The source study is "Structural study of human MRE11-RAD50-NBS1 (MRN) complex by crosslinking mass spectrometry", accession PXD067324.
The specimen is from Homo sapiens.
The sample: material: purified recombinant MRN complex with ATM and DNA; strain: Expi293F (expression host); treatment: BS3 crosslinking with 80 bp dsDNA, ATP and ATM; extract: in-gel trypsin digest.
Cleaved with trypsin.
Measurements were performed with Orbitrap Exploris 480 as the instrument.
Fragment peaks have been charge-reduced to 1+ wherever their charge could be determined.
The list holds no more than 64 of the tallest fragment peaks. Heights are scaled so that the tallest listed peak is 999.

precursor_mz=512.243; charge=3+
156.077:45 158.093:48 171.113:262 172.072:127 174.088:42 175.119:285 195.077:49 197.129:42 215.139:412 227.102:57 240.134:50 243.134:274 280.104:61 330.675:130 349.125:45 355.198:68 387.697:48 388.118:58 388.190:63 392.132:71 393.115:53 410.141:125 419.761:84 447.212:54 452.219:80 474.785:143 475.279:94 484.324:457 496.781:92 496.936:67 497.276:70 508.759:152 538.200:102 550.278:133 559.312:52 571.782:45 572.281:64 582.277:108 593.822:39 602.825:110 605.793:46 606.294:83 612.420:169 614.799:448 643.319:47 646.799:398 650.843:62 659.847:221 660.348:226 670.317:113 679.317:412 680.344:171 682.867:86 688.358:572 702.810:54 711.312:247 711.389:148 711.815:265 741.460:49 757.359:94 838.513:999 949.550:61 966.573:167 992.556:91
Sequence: IEEM[+15.9949]LENAERER
Confidence: 0.99
Elemental formula: C61H103N19O25S; Monoisotopic mass: 1533.7093 Da; Cleavages seen: 7 of 11; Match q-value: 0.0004; Protein's organism: Homo sapiens; Observed mass: 1533.707 Da; Residues whose order the peaks leave open: I1-E2, A8-E11
Fragment annotation: 175.119 (y1); 660.348 (y5); 330.675 (y5++); 387.697 (y6++); 452.219 (y7++); 508.759 (y8++); 582.277 (y9++); 646.799 (y10++); 243.134 (b2); 158.093 (y1-NH3); 572.281 (y4-NH3); 643.319 (y5-NH3); 757.359 (y6-NH3); 550.278 (y9-CH4SO++); 614.799 (y10-CH4SO++); 702.810 (y11-NH3++); 215.139 (a2)